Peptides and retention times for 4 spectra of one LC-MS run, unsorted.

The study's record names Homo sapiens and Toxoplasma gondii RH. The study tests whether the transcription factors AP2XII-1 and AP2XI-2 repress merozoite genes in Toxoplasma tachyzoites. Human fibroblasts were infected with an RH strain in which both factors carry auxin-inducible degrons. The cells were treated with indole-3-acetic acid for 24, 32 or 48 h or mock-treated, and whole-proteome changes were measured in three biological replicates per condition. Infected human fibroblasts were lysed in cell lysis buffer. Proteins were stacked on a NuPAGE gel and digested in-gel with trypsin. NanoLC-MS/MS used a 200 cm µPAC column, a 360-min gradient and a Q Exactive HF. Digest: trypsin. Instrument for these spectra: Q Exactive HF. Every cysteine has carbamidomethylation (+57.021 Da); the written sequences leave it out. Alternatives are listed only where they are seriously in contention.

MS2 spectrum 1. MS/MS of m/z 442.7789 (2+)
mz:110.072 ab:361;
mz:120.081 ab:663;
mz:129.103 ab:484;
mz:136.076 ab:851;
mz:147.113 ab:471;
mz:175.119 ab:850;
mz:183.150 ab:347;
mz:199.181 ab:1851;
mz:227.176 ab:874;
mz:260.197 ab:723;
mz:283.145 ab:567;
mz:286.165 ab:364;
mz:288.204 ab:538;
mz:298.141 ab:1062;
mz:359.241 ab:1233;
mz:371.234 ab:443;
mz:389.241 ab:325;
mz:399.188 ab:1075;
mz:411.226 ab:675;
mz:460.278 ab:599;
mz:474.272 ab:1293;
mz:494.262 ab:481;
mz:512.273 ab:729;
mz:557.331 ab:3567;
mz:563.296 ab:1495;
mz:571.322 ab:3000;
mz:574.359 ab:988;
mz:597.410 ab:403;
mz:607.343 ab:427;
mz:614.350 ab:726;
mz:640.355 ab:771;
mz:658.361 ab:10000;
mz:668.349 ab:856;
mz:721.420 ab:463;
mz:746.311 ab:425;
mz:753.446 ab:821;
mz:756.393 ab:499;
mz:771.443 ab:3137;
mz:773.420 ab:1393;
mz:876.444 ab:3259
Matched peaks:
ion	m/z
y1+	147.11
y2+	260.20
y3+	389.24
y4+	460.28
y5+	557.33
b2+	227.18
y1-H2O+	129.10
y3-H2O+	371.23
y7-H2O+	753.45
b6-H2O+	607.34
a2+	199.18
int(PAE)	298.14
int(TPAE)	399.19
int(PAEI)	411.23
ID: ILTPAEIK
How sure: confident, 99%
Likely co-fragmented peptide: LLSPDAIR/2 at m/z 442.76, with y1+ 175.12, y2+ 288.20, y3+ 359.24, y4+ 474.27, y5+ 571.32, y7+ 771.44
Recorded at 62.8 min

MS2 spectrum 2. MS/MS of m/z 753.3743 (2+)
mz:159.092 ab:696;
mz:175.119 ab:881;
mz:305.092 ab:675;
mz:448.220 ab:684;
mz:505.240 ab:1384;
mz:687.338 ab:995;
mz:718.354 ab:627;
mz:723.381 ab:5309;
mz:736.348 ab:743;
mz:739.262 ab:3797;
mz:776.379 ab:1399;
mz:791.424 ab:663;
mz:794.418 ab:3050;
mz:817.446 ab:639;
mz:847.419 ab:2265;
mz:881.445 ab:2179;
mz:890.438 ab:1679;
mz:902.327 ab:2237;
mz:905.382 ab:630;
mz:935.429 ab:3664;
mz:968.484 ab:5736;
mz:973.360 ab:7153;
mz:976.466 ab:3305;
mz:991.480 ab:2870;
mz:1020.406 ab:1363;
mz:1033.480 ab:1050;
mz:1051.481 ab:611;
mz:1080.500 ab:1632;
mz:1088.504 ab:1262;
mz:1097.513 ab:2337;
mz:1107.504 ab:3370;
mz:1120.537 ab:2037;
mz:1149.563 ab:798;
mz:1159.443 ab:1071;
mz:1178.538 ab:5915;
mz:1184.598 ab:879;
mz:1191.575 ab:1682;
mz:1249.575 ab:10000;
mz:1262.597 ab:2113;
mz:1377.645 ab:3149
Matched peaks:
ion	m/z
y1+	175.12
y5+	776.38
y6+	847.42
y7+	976.47
y8+	1107.50
y9+	1178.54
y10+	1249.58
y11+	1377.65
W immonium	159.09
ID: KQAAMEAWTQWR
How sure: confident, 99%
Recorded at 104.1 min

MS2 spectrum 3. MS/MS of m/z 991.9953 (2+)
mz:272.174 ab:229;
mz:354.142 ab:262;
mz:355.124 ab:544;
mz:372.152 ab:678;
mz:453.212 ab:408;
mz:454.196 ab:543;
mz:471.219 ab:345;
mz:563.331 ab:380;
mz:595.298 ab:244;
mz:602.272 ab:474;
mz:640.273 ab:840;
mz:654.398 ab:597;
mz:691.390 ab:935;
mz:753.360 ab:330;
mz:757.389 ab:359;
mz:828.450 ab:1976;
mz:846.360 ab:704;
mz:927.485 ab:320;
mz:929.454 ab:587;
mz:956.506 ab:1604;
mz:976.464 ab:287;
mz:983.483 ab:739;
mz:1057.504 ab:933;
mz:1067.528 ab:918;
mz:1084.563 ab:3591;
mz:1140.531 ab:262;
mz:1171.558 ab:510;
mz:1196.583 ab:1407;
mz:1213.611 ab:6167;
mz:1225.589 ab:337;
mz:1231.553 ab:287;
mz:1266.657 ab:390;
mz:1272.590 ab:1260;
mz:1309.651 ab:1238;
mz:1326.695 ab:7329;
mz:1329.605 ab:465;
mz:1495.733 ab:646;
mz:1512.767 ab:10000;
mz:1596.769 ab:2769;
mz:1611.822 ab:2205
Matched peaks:
ion	m/z
y4+	563.33
y5+	691.39
y6+	828.45
y7+	956.51
y8+	1084.56
y9+	1213.61
y10+	1326.70
y11+	1512.77
b3+	372.15
b4+	471.22
y9-NH3+	1196.58
y11-NH3+	1495.73
b3-H2O+	354.14
b3-NH3+	355.12
b4-H2O+	453.21
b4-NH3+	454.20
b5-NH3+	640.27
b6-NH3+	753.36
precursor-NH3++	983.48
ID: QNEVWLEQQHQQFLR
How sure: confident, 99%
Recorded at 106.6 min

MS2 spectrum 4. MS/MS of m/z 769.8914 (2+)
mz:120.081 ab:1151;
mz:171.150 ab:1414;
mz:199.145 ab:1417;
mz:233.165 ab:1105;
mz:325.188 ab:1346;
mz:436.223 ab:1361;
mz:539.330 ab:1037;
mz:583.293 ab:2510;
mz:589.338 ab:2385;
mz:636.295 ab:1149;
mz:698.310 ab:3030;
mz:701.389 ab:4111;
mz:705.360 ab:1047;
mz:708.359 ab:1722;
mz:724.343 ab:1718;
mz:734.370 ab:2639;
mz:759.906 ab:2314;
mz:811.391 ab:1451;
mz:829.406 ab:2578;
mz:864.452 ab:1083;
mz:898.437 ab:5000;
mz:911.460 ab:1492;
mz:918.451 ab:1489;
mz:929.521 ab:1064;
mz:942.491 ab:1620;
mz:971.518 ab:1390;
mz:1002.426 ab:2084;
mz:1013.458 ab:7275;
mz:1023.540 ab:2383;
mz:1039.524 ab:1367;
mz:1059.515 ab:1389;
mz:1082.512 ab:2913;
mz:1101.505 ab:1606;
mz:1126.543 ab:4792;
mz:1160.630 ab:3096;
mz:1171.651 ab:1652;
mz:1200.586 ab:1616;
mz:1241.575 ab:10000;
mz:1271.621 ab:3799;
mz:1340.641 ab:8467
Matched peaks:
ion	m/z
y4+	436.22
y5+	583.29
y6+	698.31
y7+	811.39
y8+	898.44
y9+	1013.46
y10+	1126.54
y11+	1241.58
y12+	1340.64
b2+	199.15
a2+	171.15
F immonium	120.08
ID: VVVDLDSIDFSAMK
How sure: confident, 99%
Recorded at 203.8 min